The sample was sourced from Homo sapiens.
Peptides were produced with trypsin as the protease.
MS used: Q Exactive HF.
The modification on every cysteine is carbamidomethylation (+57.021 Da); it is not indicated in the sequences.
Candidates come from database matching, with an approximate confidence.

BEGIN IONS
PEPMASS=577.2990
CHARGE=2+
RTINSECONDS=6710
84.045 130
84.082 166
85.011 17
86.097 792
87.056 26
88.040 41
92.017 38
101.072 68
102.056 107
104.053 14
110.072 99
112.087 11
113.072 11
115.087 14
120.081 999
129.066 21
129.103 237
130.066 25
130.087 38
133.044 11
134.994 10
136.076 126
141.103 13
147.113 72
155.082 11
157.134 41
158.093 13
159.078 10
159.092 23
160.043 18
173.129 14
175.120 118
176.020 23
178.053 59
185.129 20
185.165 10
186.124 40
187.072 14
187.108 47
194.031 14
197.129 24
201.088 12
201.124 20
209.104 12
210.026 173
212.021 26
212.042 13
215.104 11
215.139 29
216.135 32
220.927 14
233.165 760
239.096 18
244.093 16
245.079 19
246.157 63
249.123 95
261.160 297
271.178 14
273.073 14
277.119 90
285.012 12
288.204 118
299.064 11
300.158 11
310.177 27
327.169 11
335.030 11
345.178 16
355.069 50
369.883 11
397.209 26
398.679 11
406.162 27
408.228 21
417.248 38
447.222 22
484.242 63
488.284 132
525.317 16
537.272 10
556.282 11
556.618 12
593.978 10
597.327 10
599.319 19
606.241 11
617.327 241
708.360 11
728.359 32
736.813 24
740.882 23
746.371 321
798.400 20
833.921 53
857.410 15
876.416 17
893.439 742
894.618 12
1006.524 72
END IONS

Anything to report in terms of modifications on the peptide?
No, none to report.

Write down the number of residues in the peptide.
A total of 9 residues.

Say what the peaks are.
m/z 120.081: imm(F)
m/z 86.097: imm(L/I)
m/z 233.165: a2
m/z 893.439: y7
m/z 746.371: y6
m/z 261.160: b2
m/z 617.327: y5
m/z 488.284: y4
m/z 84.045: imm(E-H2O)
m/z 288.204: y2
m/z 175.120: y1
m/z 102.056: imm(E)
m/z 249.123: FE-CO internal
m/z 277.119: FE internal
m/z 1006.524: y8
m/z 417.248: y3
m/z 728.359: y6-H2O
m/z 406.162: FEE internal
m/z 447.222: y7^2
m/z 408.228: b3
m/z 599.319: y5-H2O
m/z 876.416: y7-NH3
m/z 271.178: y2-NH3
m/z 158.093: y1-NH3
m/z 201.088: EA internal
m/z 112.087: imm(R-NH3)
m/z 537.272: b4

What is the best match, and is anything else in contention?
FLFEEAELR
Assignment confidence: near certain, 99%